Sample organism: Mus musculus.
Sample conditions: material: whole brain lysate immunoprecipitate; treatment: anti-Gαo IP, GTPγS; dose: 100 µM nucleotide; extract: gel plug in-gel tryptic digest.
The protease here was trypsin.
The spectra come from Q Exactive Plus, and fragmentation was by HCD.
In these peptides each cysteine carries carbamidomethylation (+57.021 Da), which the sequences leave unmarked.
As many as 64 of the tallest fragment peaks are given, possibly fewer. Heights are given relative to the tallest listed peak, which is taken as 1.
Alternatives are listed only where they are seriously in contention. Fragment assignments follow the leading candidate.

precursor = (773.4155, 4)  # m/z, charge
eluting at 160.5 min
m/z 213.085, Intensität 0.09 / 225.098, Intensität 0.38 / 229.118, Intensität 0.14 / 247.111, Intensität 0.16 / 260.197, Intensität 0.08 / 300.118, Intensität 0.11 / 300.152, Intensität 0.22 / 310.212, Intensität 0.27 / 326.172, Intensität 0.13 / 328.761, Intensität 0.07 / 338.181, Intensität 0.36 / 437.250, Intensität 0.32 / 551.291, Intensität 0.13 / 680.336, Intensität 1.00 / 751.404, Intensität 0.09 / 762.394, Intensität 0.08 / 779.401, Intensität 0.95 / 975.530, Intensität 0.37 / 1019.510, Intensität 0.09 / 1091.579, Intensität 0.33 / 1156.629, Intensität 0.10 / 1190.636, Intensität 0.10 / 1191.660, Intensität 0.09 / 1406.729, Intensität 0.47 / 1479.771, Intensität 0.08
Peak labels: b6 (680.336) | b7 (779.401) | y12 (1406.729) | b2 (225.098) | b9 (975.530) | b3 (338.181) | y9 (1091.579) | b4 (437.250) | internal-PVL (310.212) | internal-EV (229.118) | internal-EVP (326.172) | b5 (551.291) | internal-SPD (300.118) | y10 (1190.636) | y21^2 (1156.629) | internal-PD (213.085) | y13-H2O^2 (751.404) | y2 (260.197)
Best match: SHLVNEVPVLASPDLLSEVSEMKQDLIK
Conf.: 90%
Mods: none
Chemical formula: C136H228N34O45S
Theoretical neutral mass: 3089.6319 Da
Bond coverage: 11 of 27
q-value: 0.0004
Source protein: Ankyrin-2 (Ank2, Q8C8R3)
Taxon: Mus musculus
Observed mass: 3089.633 Da
Stretches of unproven order: S1-H2, P8-V9, L10-L16, S17-E18, S20-L26, I27-K28